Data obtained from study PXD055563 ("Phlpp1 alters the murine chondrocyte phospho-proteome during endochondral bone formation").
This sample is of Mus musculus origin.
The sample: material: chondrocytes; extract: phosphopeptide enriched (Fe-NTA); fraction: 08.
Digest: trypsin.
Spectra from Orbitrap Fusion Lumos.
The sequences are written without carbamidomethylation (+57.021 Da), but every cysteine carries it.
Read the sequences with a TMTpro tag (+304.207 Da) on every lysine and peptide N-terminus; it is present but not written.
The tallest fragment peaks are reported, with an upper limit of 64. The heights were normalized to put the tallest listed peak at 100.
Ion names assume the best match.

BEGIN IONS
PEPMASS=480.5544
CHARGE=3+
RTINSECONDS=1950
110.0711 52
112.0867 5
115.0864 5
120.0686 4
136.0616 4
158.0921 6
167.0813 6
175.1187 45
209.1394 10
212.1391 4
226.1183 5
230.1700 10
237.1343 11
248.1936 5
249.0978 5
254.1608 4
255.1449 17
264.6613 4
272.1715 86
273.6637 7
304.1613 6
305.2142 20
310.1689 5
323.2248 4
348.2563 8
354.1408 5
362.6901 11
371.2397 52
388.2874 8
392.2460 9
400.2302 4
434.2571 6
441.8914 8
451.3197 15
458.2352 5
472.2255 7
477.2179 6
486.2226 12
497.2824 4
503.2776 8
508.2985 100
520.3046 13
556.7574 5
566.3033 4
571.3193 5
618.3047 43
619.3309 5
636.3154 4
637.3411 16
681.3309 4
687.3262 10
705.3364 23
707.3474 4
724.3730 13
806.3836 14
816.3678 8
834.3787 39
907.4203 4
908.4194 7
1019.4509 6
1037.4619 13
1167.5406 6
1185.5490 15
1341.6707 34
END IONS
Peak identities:
mz,ion
175.12,y1
272.17,y2
371.24,y3
508.30,y4
637.34,y5
724.37,y6
362.69,y6^2
434.26,b1
158.09,y1-NH3
254.16,y2-H2O
255.14,y2-NH3
619.33,y5-H2O
310.17,y5-H2O^2
707.35,y6-NH3
908.42,y8-H3PO4
503.28,b2-H3PO4
618.30,b3-H3PO4
705.34,b4-H3PO4
834.38,b5-H3PO4
486.22,b6-H3PO4^2
209.14,internal-HV-CO
237.13,internal-HV
354.14,internal-SEH
110.07,H immonium
112.09,R-NH3 immonium
305.21,intact tag
Top hit: ES[Phospho]DSEHVPR - high, 99%
Monoisotopic mass: 1438.6414 Da | Precursor mass error: -0.0 ppm | Share of listed intensity explained: 68% | Bond coverage: 7 of 8 | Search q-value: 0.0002 | From protein: Kinectin (Ktn1, Q61595) | Order not fixed by the main ion series: S2-D3